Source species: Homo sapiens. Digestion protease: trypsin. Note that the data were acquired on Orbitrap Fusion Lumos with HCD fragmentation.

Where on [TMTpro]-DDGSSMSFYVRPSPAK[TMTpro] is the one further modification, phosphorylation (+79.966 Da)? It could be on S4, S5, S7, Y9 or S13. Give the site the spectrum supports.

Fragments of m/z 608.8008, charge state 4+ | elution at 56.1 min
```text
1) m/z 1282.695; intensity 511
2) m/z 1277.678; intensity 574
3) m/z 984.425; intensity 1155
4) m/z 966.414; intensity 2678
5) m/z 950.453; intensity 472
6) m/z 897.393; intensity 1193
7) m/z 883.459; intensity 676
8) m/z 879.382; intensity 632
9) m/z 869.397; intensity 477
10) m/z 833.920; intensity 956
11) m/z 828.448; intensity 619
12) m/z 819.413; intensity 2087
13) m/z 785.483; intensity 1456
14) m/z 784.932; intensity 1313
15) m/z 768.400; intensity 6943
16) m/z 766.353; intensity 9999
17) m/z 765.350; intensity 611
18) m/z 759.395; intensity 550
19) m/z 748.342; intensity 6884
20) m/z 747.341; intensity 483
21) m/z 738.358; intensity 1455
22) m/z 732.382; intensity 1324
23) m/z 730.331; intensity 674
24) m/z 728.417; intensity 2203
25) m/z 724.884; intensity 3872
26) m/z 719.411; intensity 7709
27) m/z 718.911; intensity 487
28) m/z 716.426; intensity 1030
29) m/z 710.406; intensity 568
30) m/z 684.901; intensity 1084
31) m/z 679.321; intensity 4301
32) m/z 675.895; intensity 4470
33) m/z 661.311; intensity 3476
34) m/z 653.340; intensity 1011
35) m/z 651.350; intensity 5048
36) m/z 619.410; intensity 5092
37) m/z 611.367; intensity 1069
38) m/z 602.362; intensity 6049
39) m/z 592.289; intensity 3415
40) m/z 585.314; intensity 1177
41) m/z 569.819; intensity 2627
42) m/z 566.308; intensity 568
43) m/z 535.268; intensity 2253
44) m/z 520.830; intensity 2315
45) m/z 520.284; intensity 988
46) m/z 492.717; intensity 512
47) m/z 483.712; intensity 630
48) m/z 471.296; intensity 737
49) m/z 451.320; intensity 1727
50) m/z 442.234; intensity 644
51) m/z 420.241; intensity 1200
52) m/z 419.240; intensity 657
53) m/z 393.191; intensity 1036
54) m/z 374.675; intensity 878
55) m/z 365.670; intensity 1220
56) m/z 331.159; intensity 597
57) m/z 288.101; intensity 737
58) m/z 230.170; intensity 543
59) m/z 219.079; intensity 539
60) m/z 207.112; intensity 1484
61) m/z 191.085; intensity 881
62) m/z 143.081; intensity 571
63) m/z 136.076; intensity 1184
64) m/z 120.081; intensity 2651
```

It is on S13, making the peptide [TMTpro]-DDGSSMSFYVRPS[Phospho]PAK[TMTpro]. Evidence: y6++ at 520.284, y7++ at 569.819 and y5 at 883.459. Fits S13. Does not fit Y9. The fragment evidence, y7++ at 569.819, y8++ at 651.350 and y9++ at 724.884, agrees with S13 but not with S7. The ions y8++ at 651.350, y9++ at 724.884 and y10++ at 768.400 fit S13 and not S5.

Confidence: firm, 99%
Peak labels: imm. F at 120.081; imm. Y at 136.076; int(SM-CO) at 191.085; int(SM) at 219.079; int(YVR) at 419.240; b1 at 420.241; y5++ at 442.234; y1 at 451.320; y6-H3PO4++ at 471.296; y6++ at 520.284; y7-H3PO4++ at 520.830; b2 at 535.268; int(FYVR) at 566.308; y7++ at 569.819; b3 at 592.289; y8-H3PO4++ at 602.362; y3 at 619.410; y8++ at 651.350; b4-H2O at 661.311; y9-H3PO4++ at 675.895; b4 at 679.321; y10-H3PO4++ at 719.411; y9++ at 724.884; a5 at 738.358; b5-H2O at 748.342; y10-H2O++ at 759.395; b5 at 766.353; y10++ at 768.400; y11-H3PO4++ at 784.932; y5-H3PO4 at 785.483; y12-H3PO4++ at 828.448; y11++ at 833.920; a6 at 869.397; b6-H2O at 879.382; y5 at 883.459; b6 at 897.393; b7-H2O at 966.414; b7 at 984.425